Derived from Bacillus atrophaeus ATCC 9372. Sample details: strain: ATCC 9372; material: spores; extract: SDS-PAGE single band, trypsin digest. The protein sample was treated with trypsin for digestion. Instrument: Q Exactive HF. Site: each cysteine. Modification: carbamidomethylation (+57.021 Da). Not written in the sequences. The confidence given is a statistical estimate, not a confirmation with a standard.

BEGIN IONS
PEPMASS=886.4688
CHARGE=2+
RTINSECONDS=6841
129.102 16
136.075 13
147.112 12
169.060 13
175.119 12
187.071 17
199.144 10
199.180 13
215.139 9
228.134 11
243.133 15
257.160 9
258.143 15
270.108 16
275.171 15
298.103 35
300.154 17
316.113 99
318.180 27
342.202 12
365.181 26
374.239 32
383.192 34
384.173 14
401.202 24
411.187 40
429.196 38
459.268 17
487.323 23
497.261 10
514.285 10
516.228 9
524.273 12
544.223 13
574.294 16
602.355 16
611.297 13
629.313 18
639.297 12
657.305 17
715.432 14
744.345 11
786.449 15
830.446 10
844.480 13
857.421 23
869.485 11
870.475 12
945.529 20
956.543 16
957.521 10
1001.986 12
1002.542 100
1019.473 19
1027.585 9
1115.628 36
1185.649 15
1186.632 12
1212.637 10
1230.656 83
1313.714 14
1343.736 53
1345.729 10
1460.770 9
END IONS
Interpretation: EGEIIDLGTELDIVQK (confident)
Error: -1.2 ppm
Bond coverage: 14 of 15
Protein: Protein RecA (recA, A0ABM5LWG4)
Location: 269-284
Neutral mass: 1770.923 Da
Order not fixed by the main ion series: E1-G2
Ions assigned:
mz,ion
147.112,y1
275.171,y2
374.239,y3
487.323,y4
602.355,y5
715.432,y6
844.480,y7
945.529,y8
1002.542,y9
1115.628,y10
1230.656,y11
1343.736,y12
187.071,b2
316.113,b3
429.196,b4
657.305,b6
129.102,y1-H2O
257.160,y2-H2O
258.143,y2-NH3
1212.637,y11-H2O
169.060,b2-H2O
298.103,b3-H2O
411.187,b4-H2O
524.273,b5-H2O
639.297,b6-H2O
401.202,a4
629.313,a6
215.139,internal EI-CO
228.134,internal VQ
243.133,internal EI
300.154,internal GEI
342.202,internal IID